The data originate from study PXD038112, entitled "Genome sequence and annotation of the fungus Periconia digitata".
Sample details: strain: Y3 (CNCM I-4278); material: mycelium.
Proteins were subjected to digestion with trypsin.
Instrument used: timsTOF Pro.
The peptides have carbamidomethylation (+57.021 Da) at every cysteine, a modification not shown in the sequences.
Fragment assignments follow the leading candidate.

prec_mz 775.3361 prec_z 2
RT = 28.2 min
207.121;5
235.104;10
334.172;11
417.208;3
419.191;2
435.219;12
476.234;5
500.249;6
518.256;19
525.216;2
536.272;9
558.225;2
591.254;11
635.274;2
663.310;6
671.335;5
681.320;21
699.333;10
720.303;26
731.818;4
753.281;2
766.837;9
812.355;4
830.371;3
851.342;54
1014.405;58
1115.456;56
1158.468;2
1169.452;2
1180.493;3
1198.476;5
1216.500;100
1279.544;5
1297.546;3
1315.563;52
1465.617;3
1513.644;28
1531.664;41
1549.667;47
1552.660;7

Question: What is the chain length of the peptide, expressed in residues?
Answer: The peptide is 13 residues long.

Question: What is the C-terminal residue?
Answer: Lysine, written K.

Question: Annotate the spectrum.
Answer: 476.234 -> y4, 591.254 -> y5 +D, 720.303 -> y6 +E, 851.342 -> y7 +M, 1014.405 -> y8 +Y, 1115.456 -> y9 +T, 558.225 -> y9²⁺, 1216.500 -> y10 +T, 1315.563 -> y11 +V, 731.818 -> y12²⁺ +F, 235.104 -> b2 +SF, 334.172 -> b3 +V, 435.219 -> b4 +T, 536.272 -> b5 +T, 699.333 -> b6 +Y, 830.371 -> b7 +M, 1198.476 -> y10-H2O, 1297.546 -> y11-H2O, 417.208 -> b4-H2O, 518.256 -> b5-H2O, 681.320 -> b6-H2O, 812.355 -> b7-H2O, 671.335 -> a6, 766.837 -> precursor-NH3²⁺, 1549.667 -> precursor

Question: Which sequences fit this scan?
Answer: SFVTTYMEDEAEK [99%]

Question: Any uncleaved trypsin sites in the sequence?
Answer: No missed cleavages.

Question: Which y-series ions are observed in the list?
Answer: y4, y5, y6, y7, y8, y9, y10, y11 and y12.

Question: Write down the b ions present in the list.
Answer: b2, b3, b4, b5, b6 and b7.

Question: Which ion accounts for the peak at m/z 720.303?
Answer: At m/z 720.303: y6, corresponding to the last 6 residues (EDEAEK), charge 1+.